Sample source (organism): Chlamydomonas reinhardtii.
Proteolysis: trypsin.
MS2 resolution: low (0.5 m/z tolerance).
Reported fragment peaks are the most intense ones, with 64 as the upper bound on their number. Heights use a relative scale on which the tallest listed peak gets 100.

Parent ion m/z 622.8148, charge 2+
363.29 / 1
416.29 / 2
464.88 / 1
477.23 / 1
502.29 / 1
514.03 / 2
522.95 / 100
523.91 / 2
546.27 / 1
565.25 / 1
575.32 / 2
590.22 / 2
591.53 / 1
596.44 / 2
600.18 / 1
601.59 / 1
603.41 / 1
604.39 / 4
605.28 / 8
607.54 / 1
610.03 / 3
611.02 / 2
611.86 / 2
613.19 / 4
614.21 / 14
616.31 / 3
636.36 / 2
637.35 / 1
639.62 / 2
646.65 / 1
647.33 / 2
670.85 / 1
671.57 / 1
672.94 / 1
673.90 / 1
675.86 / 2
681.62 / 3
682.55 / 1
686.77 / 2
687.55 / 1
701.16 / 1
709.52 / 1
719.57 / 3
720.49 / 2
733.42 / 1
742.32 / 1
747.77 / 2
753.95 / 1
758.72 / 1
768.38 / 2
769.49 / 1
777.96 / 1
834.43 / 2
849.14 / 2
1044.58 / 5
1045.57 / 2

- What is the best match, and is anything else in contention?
  SLPLDEINGMR
Confidence in the match: 99%

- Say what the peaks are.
  522.95 = y9++ | 719.57 = y6 | 834.43 = y7 | 1044.58 = y9 | 1045.57 = y9 13C